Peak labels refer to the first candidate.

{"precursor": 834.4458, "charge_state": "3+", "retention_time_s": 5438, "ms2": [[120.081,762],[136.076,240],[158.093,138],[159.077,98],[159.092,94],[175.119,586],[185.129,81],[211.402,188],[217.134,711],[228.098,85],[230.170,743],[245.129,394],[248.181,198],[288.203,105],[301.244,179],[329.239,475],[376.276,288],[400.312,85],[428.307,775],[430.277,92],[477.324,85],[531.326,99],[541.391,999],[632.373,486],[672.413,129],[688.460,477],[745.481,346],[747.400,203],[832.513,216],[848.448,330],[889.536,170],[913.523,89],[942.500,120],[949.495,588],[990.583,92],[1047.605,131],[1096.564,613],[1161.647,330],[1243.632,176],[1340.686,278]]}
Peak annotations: 541.391 is b(3); 428.307 is b(2); 120.081 is F immonium; 230.170 is cleaved tag; 217.134 is int PF-CO; 1096.564 is y(10); 949.495 is y(9); 175.119 is y(1); 632.373 is y(6); 688.460 is b(4); 329.239 is b(1); 245.129 is int PF; 745.481 is b(5); 848.448 is y(8); 1161.647 is b(10); 1340.686 is y(12); 832.513 is b(6); 747.400 is y(7); 301.244 is a(1); 1243.632 is y(11); 889.536 is b(7); 158.093 is y(1)-NH3; 1047.605 is b(9); 288.203 is y(2); 531.326 is y(5); 159.077 is int GT; 990.583 is b(8); 430.277 is y(4); 400.312 is a(2); 185.129 is int AL
Call: (tmt)-VVIFGSGTGNPFFTTDTTAALR 99%
PTMs: a TMT 6/10/11-plex tag on the N-terminus
Source protein: Uridylate kinase (pyrH, Q31QY1)
Protein positions: 125-146
Neutral mass: 2500.316 Da

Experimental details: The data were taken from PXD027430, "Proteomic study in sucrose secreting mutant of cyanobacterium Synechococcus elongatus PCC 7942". The sample was sourced from Synechococcus elongatus PCC 7942 = FACHB-805. The sample: strain: PCC 7942. The digesting enzyme was trypsin. Measured on Q Exactive HF.